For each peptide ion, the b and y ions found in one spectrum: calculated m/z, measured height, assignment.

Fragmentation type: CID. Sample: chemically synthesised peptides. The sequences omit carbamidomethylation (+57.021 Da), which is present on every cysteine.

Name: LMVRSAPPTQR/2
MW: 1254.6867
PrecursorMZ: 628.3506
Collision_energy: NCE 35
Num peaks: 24
245.1318 10 b2
299.6690 2 y5++
303.1775 4 y2
344.2002 3 b3
378.2153 4 b7++
404.2252 2 y3
426.7416 3 b8++
456.7541 9 y8++
477.2655 4 b9++
500.3014 29 b4
501.2780 15 y4
506.2883 28 y9++
541.2948 5 b10++
571.8086 8 y10++
587.3334 19 b5
598.3307 100 y5
658.3705 68 b6
669.3679 29 y6
755.4233 13 b7
756.3999 76 y7
852.4760 4 b8
912.5010 2 y8
953.5237 14 b9
1081.5823 32 b10

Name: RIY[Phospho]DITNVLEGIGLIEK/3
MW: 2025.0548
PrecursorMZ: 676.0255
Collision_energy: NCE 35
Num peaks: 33
276.1554 6 y2
371.1702 1 b5++
389.2395 17 y3
421.6940 4 b6++
429.7502 1 y8++
478.7155 12 b7++
486.2922 14 y9++
502.3235 38 y4
513.2221 2 b3
528.2497 100 b8++
535.8264 4 y10++
559.3450 65 y5
584.7917 60 b9++
592.8479 8 y11++
628.2491 3 b4
643.3718 7 y12++
649.3130 83 b10++
729.4505 65 y7
734.3658 40 b12++
741.3331 14 b5
762.8765 59 b13++
819.4186 34 b14++
842.3808 7 b6
858.4931 52 y8
875.9606 35 b15++
935.4841 1 y16++
940.4819 34 b16++
956.4237 26 b7
971.5771 44 y9
1055.4922 33 b8
1070.6456 2 y10
1168.5762 3 b9
1354.6403 5 b11

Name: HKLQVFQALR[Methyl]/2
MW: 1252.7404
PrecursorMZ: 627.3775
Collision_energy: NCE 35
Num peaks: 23
189.1346 3 y1
266.1612 19 b2
302.2187 6 y2
373.2558 3 y3
377.2239 1 b6++
379.2452 7 b3
438.2585 1 y7++
476.7718 1 b8++
494.8005 2 y8++
501.3144 6 y4
507.3038 5 b4
533.3138 1 b9++
558.8480 63 y9++
606.3722 13 b5
648.3828 21 y5
747.4512 16 y6
753.4406 2 b6
875.5098 42 y7
881.4992 3 b7
952.5363 2 b8
988.5938 100 y8
1065.6204 5 b9
1116.6888 4 y9

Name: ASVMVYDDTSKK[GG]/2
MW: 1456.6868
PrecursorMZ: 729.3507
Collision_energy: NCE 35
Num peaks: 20
258.1448 4 b3
261.1557 11 y1
389.1853 16 b4
476.2827 9 y3
485.7274 1 y7++
488.2537 13 b5
577.3304 11 y4
600.7819 11 y9++
650.3161 13 y10++
651.3171 4 b6
692.3574 17 y5
693.8321 5 y11++
766.3440 4 b7
807.3843 35 y6
881.3710 4 b8
970.4476 100 y7
982.4186 3 b9
1069.4507 33 b10
1197.5457 10 b11
1200.5565 11 y9

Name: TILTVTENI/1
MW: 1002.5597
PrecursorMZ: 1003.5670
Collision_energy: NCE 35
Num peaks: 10
328.2231 3 b3
429.2708 9 b4
476.2351 22 y4
528.3392 40 b5
575.3035 36 y5
629.3868 29 b6
676.3512 50 y6
758.4294 45 b7
789.4352 53 y7
872.4724 100 b8

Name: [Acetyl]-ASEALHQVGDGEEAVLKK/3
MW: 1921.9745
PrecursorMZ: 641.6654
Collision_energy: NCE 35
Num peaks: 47
201.0870 3 b2
244.1838 11 y4++
275.2078 8 y2
279.7023 3 y5++
326.1585 3 b6++
330.1296 24 b3
344.2236 5 y6++
388.2918 17 y3
390.1878 5 b7++
401.1667 39 b4
408.7449 8 y7++
437.2556 100 y8++
439.7220 5 b8++
468.2327 2 b9++
487.3603 17 y4
494.7691 52 y9++
514.2507 24 b5
523.2798 47 y10++
525.7462 6 b10++
554.2569 9 b11++
558.3973 23 y5
572.8140 14 y11++
618.7782 15 b12++
636.8433 3 y12++
651.3097 8 b6
683.2995 11 b13++
687.4399 32 y6
705.3728 62 y13++
718.8181 9 b14++
761.9149 77 y14++
768.3522 15 b15++
779.3682 39 b7
797.4334 91 y15++
816.4825 14 y7
824.8943 11 b16++
861.9547 33 y16++
873.5040 23 y8
878.4366 41 b8
888.9418 8 b17++
905.4707 68 y17++
935.4581 36 b9
988.5309 18 y9
1045.5524 39 y10
1050.4851 29 b10
1107.5065 6 b11
1144.6208 6 y11
1236.5491 5 b12

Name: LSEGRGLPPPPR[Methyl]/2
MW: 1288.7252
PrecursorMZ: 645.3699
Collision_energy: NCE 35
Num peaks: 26
189.1346 10 y1
286.1874 3 y2
330.1660 1 b3
357.2007 6 b7++
383.2401 6 y3
405.7271 12 b8++
452.2798 3 y8++
454.2534 22 b9++
480.2929 8 y4
480.7905 100 y9++
502.7798 22 b10++
543.2885 18 b5
545.3118 6 y10++
551.3062 4 b11++
577.3456 79 y5
588.8278 11 y11++
600.3100 8 b6
690.4297 6 y6
713.3940 38 b7
747.4512 32 y7
810.4468 10 b8
903.5523 1 y8
907.4996 10 b9
960.5737 1 y9
1004.5524 3 b10
1101.6051 30 b11

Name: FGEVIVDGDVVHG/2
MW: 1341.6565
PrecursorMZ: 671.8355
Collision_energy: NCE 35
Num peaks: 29
205.0972 5 b2
213.0982 6 y2
292.1454 1 y6++
312.1666 5 y3
334.1397 19 b3
349.6588 3 y7++
399.1931 7 y8++
411.2350 7 y4
433.2082 30 b4
455.7351 5 y9++
505.2693 3 y10++
526.2620 13 y5
546.2922 34 b5
569.7906 12 y11++
583.2834 45 y6
598.3013 8 y12++
634.3195 18 b12++
645.3607 40 b6
698.3104 60 y7
760.3876 27 b7
797.3788 100 y8
817.4091 12 b8
910.4629 80 y9
932.4360 6 b9
1009.5313 17 y10
1031.5044 2 b10
1130.5729 5 b11
1138.5739 2 y11
1195.5953 1 y12

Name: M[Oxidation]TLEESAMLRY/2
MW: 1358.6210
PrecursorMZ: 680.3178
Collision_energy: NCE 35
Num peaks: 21
249.0903 5 b2
338.1823 18 y2
362.1744 4 b3
451.2664 13 y3
491.2170 7 b4
499.7342 19 y8++
556.2762 4 y9++
582.3068 20 y4
589.7808 100 b10++
606.8001 4 y10++
620.2596 9 b5
653.3439 11 y5
707.2916 2 b6
740.3760 12 y6
778.3287 3 b7
869.4186 13 y7
909.3692 7 b8
998.4612 10 y8
1022.4533 7 b9
1111.5452 6 y9
1178.5544 7 b10

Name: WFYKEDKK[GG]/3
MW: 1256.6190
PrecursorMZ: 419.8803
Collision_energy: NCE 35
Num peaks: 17
195.1290 2 y2++
252.6425 13 y3++
261.1557 3 y1
317.1638 8 y4++
334.1550 15 b2
377.6816 2 b5++
381.2112 10 y5++
389.2507 12 y2
462.7429 100 y6++
499.2425 2 b7++
504.2776 5 y3
536.2771 94 y7++
625.3133 1 b4
633.3203 5 y4
754.3559 2 b5
869.3828 4 b6
997.4778 1 b7

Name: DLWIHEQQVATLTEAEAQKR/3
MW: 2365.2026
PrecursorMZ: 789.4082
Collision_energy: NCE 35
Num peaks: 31
415.1976 15 b3
416.2196 4 y7++
431.2725 4 y3
502.3096 11 y4
523.2855 7 y9++
525.7538 7 b8++
528.2817 11 b4
575.2880 7 b9++
609.3279 4 y11++
610.8066 4 b10++
631.3522 7 y5
658.8621 11 y12++
665.3406 7 b5
702.3893 22 y6
722.8914 7 y13++
768.3963 7 b13++
831.4319 15 y7
832.9175 7 b14++
851.4420 30 y15++
868.4361 7 b15++
919.9714 100 y16++
922.4418 7 b7
932.4796 26 y8
976.5134 33 y17++
1045.5636 7 y9
1050.5004 11 b8
1069.5531 4 y18++
1096.5527 4 b19++
1146.6113 7 y10
1149.5687 4 b9
1220.6058 7 b10

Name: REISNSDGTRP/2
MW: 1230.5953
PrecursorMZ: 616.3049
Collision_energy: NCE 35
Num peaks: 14
286.1510 3 b2
399.2350 2 b3
430.2408 100 y4
545.2678 5 y5
558.7733 43 b10++
600.3100 2 b5
632.2998 2 y6
687.3420 2 b6
802.3690 100 b7
833.3748 2 y8
859.3904 3 b8
946.4589 4 y9
960.4381 1 b9
1075.5015 4 y10

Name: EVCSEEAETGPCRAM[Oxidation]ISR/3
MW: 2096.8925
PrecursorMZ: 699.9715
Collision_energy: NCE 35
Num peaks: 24
229.1183 2 b2
262.1510 2 y2
375.2350 3 y3
389.1489 2 b3
455.2233 2 y7++
503.7497 37 y8++
522.2704 2 y4
532.2604 46 y9++
582.7842 45 y10++
593.3076 4 y5
605.2236 3 b5
647.3055 52 y11++
682.8241 80 y12++
734.2662 2 b6
747.3454 100 y13++
805.3033 2 b7
811.8667 45 y14++
855.3827 92 y15++
909.4393 2 y7
918.8817 3 b16++
934.3458 3 b8
935.3980 75 y16++
962.3977 1 b17++
1035.3936 2 b9

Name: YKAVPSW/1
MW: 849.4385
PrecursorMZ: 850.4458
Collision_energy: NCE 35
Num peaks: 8
292.1292 14 y2
363.2027 4 b3
389.1819 83 y3
462.2711 100 b4
488.2504 11 y4
559.2875 6 y5
646.3559 12 b6
687.3824 2 y6